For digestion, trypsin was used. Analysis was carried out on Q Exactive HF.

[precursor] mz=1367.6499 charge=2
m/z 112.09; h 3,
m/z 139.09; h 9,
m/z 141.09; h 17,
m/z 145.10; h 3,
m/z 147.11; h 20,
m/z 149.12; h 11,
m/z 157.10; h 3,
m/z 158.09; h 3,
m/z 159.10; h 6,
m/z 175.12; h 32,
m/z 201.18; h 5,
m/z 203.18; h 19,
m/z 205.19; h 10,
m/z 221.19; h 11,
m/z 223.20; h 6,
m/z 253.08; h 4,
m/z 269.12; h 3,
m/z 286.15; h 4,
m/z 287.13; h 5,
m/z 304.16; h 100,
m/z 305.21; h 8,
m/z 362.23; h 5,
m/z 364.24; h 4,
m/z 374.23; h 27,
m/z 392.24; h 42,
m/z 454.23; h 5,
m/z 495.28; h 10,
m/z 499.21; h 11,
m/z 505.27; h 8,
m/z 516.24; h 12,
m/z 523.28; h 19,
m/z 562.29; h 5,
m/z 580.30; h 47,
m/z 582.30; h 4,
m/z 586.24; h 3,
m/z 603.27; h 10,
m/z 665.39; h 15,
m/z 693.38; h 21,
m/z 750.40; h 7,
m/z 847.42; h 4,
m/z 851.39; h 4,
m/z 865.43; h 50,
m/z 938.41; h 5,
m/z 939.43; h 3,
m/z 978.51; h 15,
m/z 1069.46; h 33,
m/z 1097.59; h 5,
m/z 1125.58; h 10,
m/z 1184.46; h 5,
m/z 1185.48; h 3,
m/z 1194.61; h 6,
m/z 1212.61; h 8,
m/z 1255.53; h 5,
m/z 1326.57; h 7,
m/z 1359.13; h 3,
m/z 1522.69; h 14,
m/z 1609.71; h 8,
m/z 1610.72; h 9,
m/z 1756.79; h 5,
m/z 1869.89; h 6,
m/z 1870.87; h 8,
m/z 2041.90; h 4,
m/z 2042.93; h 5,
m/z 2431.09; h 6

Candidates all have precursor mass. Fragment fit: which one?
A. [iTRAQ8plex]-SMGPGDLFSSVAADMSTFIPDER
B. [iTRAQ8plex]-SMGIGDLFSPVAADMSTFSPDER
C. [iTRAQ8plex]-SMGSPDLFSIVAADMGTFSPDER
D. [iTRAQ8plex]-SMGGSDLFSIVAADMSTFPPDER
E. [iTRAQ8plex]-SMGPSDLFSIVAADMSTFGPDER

The answer is [iTRAQ8plex]-SMGIGDLFSPVAADMSTFSPDER, option B. b and y ions with a match: 6 for A, 23 for B, 8 for C, 6 for D and 6 for E.

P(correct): 0.99
Annotation:
y1 +R	175.12
y2 +E	304.16
y4 +PD	516.24
y5 +S	603.27
y7 +TF	851.39
y8 +S	938.41
y9 +M	1069.46
y11 +AD	1255.53
y12 +A	1326.57
y14 +PV	1522.69
y15 +S	1609.71
y16 +F	1756.79
y17 +L	1869.89
y19 +GD	2041.90
b1 +[iTRAQ8plex]-S	392.24
b2 +M	523.28
b3 +G	580.30
b4 +I	693.38
b5 +G	750.40
b6 +D	865.43
b7 +L	978.51
b8 +F	1125.58
b9 +S	1212.61
y1-NH3	158.09
y2-H2O	286.15
y2-NH3	287.13
y4-NH3	499.21
y5-NH3	586.24
b2-H2O	505.27
b3-H2O	562.29
b6-H2O	847.42
b9-H2O	1194.61
a1	364.24
a2	495.28
a4	665.39
a8	1097.59
precursor-NH3^2	1359.13
int. PVAAD	454.23
imm. R-NH3	112.09
y15 13C	1610.72